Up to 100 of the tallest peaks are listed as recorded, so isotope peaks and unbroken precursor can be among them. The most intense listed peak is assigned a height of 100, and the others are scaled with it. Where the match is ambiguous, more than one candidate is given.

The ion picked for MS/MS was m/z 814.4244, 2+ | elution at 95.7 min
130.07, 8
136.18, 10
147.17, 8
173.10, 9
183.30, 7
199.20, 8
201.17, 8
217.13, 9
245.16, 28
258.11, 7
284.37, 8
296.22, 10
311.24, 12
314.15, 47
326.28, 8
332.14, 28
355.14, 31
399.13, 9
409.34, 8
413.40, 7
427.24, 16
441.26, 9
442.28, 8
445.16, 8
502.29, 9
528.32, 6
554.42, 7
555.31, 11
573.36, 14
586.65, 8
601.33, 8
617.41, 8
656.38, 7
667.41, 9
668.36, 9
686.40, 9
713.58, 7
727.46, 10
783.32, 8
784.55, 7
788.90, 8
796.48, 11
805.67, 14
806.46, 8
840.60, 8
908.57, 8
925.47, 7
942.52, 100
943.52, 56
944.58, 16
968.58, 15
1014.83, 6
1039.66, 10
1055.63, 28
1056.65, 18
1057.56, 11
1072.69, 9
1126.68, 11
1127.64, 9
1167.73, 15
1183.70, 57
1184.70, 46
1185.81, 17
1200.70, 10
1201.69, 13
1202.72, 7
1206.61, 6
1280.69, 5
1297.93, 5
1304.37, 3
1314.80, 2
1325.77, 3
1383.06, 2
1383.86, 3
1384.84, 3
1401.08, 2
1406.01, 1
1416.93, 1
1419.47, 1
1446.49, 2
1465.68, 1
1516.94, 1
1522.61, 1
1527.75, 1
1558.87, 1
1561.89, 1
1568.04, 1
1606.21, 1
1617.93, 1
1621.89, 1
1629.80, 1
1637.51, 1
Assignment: DESIGALPIDDLIEK - 99%
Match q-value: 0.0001
Protein: ATPase 11, plasma membrane-type (AHA11, Q9LV11)
Protein positions: 547-561
Organism: Arabidopsis thaliana
Precursor neutral mass: 1626.834 Da
Matched peaks:
y1-NH3 130.07
y1 147.17
a2 217.13
b2 245.16
y2-H2O 258.11
b3-H2O 314.15
b3 332.14
b4-H2O 427.24
b4 445.16
b5 or y4 502.29
y9 2+ 528.32
b6-H2O 555.31
b6 573.36
y5 617.41
b7-H2O 668.36
b7 686.40
b8 783.32
p-H2O 2+ 805.67
y8-NH3 925.47
y8 942.52
y8 M+1 943.52
y9 1055.63
y9 M+1 1056.65
y10 1126.68
y10 M+1 1127.64
y11 1183.70
y11 M+1 1184.70
y13 1383.86
y13 M+1 1384.84

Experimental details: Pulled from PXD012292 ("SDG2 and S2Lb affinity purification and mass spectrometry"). Sampled organism(s): Arabidopsis thaliana. Sample conditions: material: seedlings; time: 10 days old. The digestion used trypsin. Instrument = Orbitrap Fusion. MS2 resolution: low (0.5 m/z tolerance).